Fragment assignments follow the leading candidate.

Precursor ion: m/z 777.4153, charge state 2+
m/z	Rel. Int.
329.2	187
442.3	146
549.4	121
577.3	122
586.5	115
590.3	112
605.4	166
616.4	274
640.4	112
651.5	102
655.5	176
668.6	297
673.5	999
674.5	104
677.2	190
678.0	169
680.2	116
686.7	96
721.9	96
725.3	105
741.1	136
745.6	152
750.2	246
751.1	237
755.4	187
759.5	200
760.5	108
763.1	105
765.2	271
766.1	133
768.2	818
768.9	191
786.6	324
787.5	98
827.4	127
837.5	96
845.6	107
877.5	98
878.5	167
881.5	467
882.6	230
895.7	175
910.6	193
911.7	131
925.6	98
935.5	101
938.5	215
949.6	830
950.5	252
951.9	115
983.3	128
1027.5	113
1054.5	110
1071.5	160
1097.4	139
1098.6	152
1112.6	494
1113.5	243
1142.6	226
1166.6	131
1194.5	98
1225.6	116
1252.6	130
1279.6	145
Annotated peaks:
329.2	b3
442.3	b4
577.3	a5
605.4	b5
616.4	y5
673.5	y6
674.5	y6 iso1
768.2	prec-H2O²⁺
786.6	y7
787.5	y7 iso1
881.5	b7
882.6	b7 iso1
938.5	b8
949.6	y8
950.5	y8 iso1
1112.6	y9
1113.5	y9 iso1
1166.6	b10
Proposed sequence: AEQIYYIGDLIQK (99%)
Calculated mass: 1552.8137 Da; Precursor mass error: +1.5 ppm; Intensity explained: 48%; Bonds covered: 7 of 12; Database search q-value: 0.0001; Stretches of unproven order: A1-Q3, D9-L10, I11-K13

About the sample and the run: The peptides result from digestion with trypsin. The fragment scans are low resolution (about ±0.5 m/z).